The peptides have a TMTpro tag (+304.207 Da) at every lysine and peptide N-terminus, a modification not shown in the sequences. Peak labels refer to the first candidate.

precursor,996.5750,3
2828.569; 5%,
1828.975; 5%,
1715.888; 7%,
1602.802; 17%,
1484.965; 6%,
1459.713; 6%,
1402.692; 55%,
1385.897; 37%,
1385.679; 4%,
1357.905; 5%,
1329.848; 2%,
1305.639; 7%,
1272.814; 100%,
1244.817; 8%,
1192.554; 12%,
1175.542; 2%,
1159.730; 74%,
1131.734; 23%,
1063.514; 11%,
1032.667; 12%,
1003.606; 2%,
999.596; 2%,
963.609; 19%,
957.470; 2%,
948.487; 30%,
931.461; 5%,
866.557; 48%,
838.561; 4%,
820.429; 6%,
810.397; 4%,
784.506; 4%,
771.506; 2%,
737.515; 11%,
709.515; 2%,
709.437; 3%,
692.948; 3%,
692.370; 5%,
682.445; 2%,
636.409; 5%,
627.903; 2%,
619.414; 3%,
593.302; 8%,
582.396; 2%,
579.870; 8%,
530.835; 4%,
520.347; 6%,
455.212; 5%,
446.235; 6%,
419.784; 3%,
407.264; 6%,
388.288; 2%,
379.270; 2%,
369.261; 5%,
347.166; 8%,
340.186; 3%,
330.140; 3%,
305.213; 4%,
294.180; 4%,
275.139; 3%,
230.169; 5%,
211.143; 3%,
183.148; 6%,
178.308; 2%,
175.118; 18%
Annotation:
m/z 175.118: y1 +R
m/z 347.166: y3 +GD
m/z 446.235: y4 +V
m/z 593.302: y5 +F
m/z 692.370: y6 +V
m/z 820.429: y7 +Q
m/z 948.487: y8 +Q
m/z 1063.514: y9 +D
m/z 1192.554: y10 +E
m/z 1305.639: y11 +L
m/z 1402.692: y12 +P
m/z 1602.802: y14 +VT
m/z 1715.888: y15 +I
m/z 1828.975: y16 +L
m/z 737.515: b1 +K
m/z 369.261: b1++
m/z 866.557: b2 +E
m/z 963.609: b3 +P
m/z 530.835: b4++ +P
m/z 1159.730: b5 +V
m/z 1272.814: b6 +L
m/z 1385.897: b7 +I
m/z 1484.965: b8 +V
m/z 330.140: y3-NH3
m/z 931.461: y8-NH3
m/z 627.903: b6-H2O++
m/z 784.506: b9-H2O++
m/z 709.515: a1
m/z 838.561: a2
m/z 1131.734: a5
m/z 1244.817: a6
m/z 1357.905: a7
m/z 183.148: internal PL-CO
m/z 211.143: internal PL
m/z 294.180: internal PPV
m/z 340.186: internal PLE
m/z 407.264: internal PPVL
m/z 455.212: internal PLED
m/z 520.347: internal PPVLI
m/z 619.414: internal PPVLIV
m/z 305.213: intact tag
Best match: KEPPVLIVTPLEDQQVFVGDR (0.99)
Modifications: only the fixed ones
Theoretical neutral mass: 2986.6989 Da
Precursor mass error: +1.4 ppm
Matched intensity: 87%
Bonds covered: 19 of 20
Protein's organism: Mus musculus
Residues whose order the peaks leave open: G19-D20

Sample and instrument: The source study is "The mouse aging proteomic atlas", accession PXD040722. The sample was obtained from Mus musculus. For digestion, trypsin was used. What were the spectra measured on? Orbitrap Fusion Lumos.